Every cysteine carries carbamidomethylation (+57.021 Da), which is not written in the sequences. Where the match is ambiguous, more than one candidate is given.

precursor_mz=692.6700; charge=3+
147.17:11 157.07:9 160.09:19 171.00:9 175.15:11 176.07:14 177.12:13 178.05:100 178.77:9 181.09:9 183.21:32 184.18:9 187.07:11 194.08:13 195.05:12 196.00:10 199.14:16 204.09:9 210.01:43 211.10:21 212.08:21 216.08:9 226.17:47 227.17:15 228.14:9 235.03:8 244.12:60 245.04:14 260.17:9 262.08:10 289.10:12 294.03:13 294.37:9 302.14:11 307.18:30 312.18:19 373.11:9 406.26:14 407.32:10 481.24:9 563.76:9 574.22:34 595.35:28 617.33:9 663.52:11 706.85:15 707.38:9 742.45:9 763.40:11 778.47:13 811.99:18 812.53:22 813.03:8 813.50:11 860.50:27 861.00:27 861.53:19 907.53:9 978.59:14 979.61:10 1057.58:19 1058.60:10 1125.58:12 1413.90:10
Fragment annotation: 147.17 y_1; 216.08 a_2; 226.17 b_2-18; 244.12 b_2; 289.10 y_2-18; 307.18 y_2; 406.26 y_3; 563.76 y_9^2; 574.22 y_15^3; 663.52 y_5; 706.85 y_12^2; 763.40 y_13^2; 778.47 y_6; 811.99 y_14^2; 860.50 y_15^2; 907.53 y_7; 978.59 y_8; 979.61 y_8 M+1; 1125.58 y_9
Proposed sequence: ENLPPLTADFAEDKEVCK (prob. 99%)
Mods: only the fixed ones | Calculated monoisotopic mass: 2074.9881 Da | Mass error: +0.0 ppm | Intensity explained: 34% | Specificity: one end was not made by the enzyme

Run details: Cleaved with trypsin. Spectra were acquired by HCD fragmentation. Expect fragment mass errors of up to 0.5 m/z.